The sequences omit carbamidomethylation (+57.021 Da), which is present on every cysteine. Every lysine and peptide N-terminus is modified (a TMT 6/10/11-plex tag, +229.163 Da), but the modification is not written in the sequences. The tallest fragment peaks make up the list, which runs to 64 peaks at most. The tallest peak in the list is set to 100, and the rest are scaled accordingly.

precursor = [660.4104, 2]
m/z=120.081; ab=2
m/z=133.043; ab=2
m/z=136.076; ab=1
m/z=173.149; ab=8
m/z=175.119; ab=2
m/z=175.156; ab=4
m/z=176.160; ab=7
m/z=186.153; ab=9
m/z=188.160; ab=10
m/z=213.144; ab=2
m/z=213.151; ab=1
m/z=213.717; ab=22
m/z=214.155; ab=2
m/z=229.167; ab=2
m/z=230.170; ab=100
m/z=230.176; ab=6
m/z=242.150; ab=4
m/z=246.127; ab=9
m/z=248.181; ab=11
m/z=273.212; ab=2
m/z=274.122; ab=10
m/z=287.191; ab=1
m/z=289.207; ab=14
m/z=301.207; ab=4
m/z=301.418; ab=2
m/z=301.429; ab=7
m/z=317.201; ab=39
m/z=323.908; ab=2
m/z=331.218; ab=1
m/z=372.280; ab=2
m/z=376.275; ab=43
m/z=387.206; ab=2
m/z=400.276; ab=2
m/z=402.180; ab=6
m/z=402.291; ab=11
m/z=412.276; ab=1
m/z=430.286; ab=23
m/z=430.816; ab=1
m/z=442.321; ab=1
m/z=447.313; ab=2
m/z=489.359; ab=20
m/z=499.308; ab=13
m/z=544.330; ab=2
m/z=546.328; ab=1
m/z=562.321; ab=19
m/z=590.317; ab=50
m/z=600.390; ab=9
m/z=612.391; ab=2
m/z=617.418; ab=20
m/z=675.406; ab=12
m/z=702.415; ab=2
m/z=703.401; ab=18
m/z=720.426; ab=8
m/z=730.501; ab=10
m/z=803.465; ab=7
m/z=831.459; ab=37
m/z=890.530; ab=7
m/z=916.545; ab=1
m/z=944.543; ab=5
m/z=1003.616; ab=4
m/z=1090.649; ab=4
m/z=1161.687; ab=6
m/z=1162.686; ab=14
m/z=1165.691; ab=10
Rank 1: SLCIQIK (near certain)
Calculated mass: 1318.8048 Da
Precursor mass error: +1.1 ppm
Source protein: Unconventional myosin-XVIIIa (Myo18a, Q9JMH9)
Position in protein: 1016-1022
Protein's organism: Mus musculus
Observed mass: 1318.806 Da
Order not fixed by the main ion series: none
Labelled peaks:
133.043 imm(C(cam))
214.155 int IQ-CO
230.170 tag ion
242.150 int IQ
246.127 int LC-CO
274.122 int LC
289.207 a1
317.201 b1
376.275 y1
387.206 int LCI
402.180 int CIQ
402.291 a2
412.276 b2-H2O
430.286 b2
489.359 y2
562.321 a3
590.317 b3
600.390 y3-NH3
617.418 y3
675.406 a4
703.401 b4
730.501 y4
803.465 a5
831.459 b5
890.530 y5
916.545 a6
944.543 b6
1003.616 y6

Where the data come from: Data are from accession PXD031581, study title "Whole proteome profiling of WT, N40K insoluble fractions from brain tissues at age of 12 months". The sample originates from Mus musculus. Sample details: run type: fraction series; material: hippocampus; time: 12 months of age; extract: RIPA-insoluble fraction (8 M urea, 2% SDS); tmt mix: wild type and N40K transgenic; fraction: 28. Proteins were proteolysed with trypsin. Tandem mass spectra were obtained on Q Exactive HF by means of HCD fragmentation.